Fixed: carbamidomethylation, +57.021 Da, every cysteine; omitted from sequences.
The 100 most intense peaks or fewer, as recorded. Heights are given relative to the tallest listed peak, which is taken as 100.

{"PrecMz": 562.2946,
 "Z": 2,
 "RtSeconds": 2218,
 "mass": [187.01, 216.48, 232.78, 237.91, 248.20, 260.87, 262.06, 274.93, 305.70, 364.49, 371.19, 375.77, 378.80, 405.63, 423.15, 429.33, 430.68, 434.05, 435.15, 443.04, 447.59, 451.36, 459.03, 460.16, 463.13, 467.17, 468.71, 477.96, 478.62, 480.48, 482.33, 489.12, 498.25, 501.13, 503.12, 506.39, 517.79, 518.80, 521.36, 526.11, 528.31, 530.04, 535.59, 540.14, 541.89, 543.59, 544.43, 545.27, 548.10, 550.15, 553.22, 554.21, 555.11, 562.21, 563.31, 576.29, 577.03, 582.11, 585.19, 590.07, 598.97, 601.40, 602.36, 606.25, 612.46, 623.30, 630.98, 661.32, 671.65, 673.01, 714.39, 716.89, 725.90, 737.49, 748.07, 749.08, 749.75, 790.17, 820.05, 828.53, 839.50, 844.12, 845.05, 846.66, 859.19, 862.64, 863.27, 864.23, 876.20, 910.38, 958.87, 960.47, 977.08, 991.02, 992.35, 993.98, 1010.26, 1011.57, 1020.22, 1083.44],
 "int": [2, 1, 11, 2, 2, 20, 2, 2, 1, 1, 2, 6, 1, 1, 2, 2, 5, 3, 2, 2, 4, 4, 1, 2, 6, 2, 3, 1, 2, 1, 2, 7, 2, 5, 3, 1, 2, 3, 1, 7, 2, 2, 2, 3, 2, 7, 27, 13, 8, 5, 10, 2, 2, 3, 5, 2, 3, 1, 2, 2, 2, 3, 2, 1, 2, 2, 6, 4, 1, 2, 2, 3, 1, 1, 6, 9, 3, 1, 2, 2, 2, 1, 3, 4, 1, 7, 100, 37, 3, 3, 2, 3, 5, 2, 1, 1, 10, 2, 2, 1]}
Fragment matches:
434.05,y3 +WTK
748.07,y6 +SLN
863.27,y7 +D
1010.26,y8 +F
260.87,b2 +IF
463.13,b4 +DS
876.20,b7 +LNW
232.78,a2
553.22,prec-H2O++
864.23,y7 iso1
Top candidate: IFDSLNWTK (firm, 99%)
Precursor error: +3.3 ppm
Explained intensity: 43%
Cleavages seen: 6 of 8
From protein: Pyruvate carboxylase (C8U37_10548, A0A2T5IMW3)
Precursor neutral mass: 1122.575 Da
Order not shown by the fragments: L5-N6, T8-K9

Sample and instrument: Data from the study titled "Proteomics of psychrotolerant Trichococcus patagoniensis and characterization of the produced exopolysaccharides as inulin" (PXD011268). The sample is from Trichococcus patagoniensis. Sample conditions: strain: DSM 18806T; material: cells; treatment: growth at 0 °C; extract: French press lysate, in-gel tryptic digest; fraction: gel slice a. The sample was digested using trypsin. Peptides were fragmented with CID and the spectra were recorded on LTQ Orbitrap. Fragment tolerance: 0.5 m/z.